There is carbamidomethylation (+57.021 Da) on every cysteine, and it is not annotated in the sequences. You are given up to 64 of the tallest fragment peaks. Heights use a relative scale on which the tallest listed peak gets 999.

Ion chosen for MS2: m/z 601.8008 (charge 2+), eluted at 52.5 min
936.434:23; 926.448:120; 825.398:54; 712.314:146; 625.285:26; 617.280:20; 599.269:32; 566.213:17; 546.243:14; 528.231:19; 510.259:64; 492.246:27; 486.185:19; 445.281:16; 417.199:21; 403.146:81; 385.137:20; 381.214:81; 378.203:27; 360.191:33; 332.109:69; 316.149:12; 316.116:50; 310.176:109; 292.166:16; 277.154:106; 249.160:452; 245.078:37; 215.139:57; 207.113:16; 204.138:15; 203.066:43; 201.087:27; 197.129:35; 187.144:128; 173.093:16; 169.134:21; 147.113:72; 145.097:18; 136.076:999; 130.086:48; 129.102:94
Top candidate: YLTLSDEAYK [0.99]
Modifications: none; Monoisotopic mass: 1201.5867 Da; Error: +0.3 ppm; Bond coverage: 8 of 9; Protein match: Chaperone protein HtpG (htpG, P61188); Residues: 45-54; Neutral mass: 1201.587 Da; Order taken from the database: Y1-L2
Ion assignments: 136.076: imm(Y); 249.160: a2; 712.314: y6; 187.144: internal LT-CO; 926.448: y8; 310.176: y2; 277.154: b2; 129.102: y1-H2O; 381.214: y3; 403.146: internal SDEA; 147.113: y1; 332.109: internal SDE; 510.259: y4; 215.139: internal LT; 825.398: y7; 316.116: internal DEA; 130.086: y1-NH3; 203.066: internal SD; 245.078: internal DE; 197.129: internal LT-H2O; 360.191: b3-H2O; 201.087: internal EA; 378.203: b3; 492.246: y4-H2O; 625.285: y5; 417.199: internal TLSD; 292.166: y2-H2O; 173.093: internal EA-CO; 316.149: internal LSD

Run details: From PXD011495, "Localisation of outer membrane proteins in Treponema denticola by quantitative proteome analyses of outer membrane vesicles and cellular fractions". Biological source: Treponema denticola ATCC 35405. Label-free proteomics of Treponema denticola outer membrane vesicles and cellular fractions to localise outer membrane proteins and lipoproteins. Whole cell samples are compared with other fractions across replicates. Sample details: strain: ATCC 35405. Digestion protease: trypsin. Run on Q Exactive.